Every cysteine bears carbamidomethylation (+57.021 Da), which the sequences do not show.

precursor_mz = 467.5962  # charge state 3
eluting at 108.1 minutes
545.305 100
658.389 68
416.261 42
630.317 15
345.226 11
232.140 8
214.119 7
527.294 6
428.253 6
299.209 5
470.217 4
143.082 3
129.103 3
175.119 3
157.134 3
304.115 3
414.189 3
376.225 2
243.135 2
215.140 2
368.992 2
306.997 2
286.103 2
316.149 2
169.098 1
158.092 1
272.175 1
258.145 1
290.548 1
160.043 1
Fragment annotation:
b2: 143.082
y1-NH3: 158.092
y1: 175.119
b3: 214.119
internal-IT: 215.140
y2: 232.140
internal-LE: 243.135
internal-TSD-H2O: 286.103
internal-TSD: 304.115
internal-SDI: 316.149
y3: 345.226
y4: 416.261
b5: 428.253
y5-H2O: 527.294
y5: 545.305
b7: 630.317
y6: 658.389
Best candidate: AAAITSDILEALGR
Conf.: 99%
Elemental formula: C60H105N17O21
Mass error: -0.2 ppm
Bonds covered: 10 of 13
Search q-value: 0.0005
Species: Homo sapiens
Residues whose order the peaks leave open: I4-T5, S6-D7

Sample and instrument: The sample was obtained from Homo sapiens. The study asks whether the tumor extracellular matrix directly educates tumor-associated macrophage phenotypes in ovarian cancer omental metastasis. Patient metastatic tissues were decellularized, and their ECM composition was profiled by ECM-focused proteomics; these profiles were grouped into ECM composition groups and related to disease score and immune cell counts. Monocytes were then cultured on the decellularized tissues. Recorded for this sample: clinical group: ovarian cancer metastasis; extract: ECM enrichment, urea solubilization, trypsin digest. Digestion: trypsin. Spectra from Q Exactive.